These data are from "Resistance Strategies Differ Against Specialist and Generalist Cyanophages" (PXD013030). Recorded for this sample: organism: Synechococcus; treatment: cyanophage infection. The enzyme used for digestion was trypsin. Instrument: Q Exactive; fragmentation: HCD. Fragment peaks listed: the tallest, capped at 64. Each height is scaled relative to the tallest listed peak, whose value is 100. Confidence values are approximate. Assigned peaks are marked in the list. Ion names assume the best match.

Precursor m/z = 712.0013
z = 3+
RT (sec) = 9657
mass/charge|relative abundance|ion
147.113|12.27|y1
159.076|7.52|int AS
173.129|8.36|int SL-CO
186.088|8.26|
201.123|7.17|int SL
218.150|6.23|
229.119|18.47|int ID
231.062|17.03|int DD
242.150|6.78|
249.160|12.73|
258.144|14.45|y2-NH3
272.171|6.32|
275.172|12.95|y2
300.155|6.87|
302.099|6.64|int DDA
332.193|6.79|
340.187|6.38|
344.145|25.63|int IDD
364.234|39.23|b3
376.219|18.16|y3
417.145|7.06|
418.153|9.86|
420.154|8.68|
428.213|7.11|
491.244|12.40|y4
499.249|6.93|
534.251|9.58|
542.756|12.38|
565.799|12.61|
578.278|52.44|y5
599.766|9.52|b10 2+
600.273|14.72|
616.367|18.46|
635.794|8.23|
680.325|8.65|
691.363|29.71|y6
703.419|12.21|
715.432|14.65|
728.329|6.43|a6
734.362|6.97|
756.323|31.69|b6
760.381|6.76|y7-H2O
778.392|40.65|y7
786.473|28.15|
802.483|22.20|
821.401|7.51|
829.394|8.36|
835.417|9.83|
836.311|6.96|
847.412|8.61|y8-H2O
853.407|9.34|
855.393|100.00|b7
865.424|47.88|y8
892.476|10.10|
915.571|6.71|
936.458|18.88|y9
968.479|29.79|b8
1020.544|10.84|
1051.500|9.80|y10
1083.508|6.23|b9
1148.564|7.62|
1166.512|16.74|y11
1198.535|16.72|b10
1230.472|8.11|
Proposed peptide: LLHPELVIDDASSLSDTQK with an iron(III) ion in place of three protons (+52.911 Da); the site is not settled (prob. 90%)
Measured neutral mass: 2132.982 Da